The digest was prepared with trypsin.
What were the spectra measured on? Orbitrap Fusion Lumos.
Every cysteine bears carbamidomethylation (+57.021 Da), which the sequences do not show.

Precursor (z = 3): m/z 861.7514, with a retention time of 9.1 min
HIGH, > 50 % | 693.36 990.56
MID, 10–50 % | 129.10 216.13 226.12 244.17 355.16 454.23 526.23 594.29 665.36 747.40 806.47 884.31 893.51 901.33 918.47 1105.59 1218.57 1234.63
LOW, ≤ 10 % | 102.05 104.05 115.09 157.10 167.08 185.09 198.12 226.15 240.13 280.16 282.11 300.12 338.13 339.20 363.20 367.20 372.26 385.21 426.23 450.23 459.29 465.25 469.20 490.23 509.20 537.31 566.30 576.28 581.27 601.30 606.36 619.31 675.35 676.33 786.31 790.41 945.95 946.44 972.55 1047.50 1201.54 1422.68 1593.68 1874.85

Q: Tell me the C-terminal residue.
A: That is lysine (K).

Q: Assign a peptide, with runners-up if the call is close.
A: [Gln->pyro-Glu]-QKPQEVPQENGMEDPSISFSKPK
Assignment confidence: near certain, 99%

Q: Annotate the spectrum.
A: immonium E 102.05, immonium M 104.05, y1-H2O 129.10, int. PS-CO 157.10, int. PS-H2O 167.08, int. PS 185.09, int. PQ-CO 198.12, int. SK 216.13, int. PQ 226.12, y2-H2O 226.15, b2 240.13, y2 244.17, int. DPS-H2O 282.11, int. DPS 300.12, int. PQE 355.16, int. FSK 363.20, y3 372.26, int. PSIS 385.21, int. SFSK 450.23, int. PQEV 454.23, y4 459.29, b4 465.25, int. PQENG 526.23, a5 566.30, b5-H2O 576.28, b5 594.29, y5 606.36, int. PSISFS 619.31, a6 665.36, b6-H2O 675.35, b6-NH3 676.33, b6 693.36, b7 790.41, y7 806.47, y8 893.51, b8 918.47, y17^2 945.95, y9-H2O 972.55, y9 990.56, b9 1047.50, y10 1105.59, b11-NH3 1201.54, b11 1218.57, y11 1234.63, b14 1593.68

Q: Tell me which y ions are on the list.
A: y2, y3, y4, y5, y7, y8, y9, y10, y11 and y17.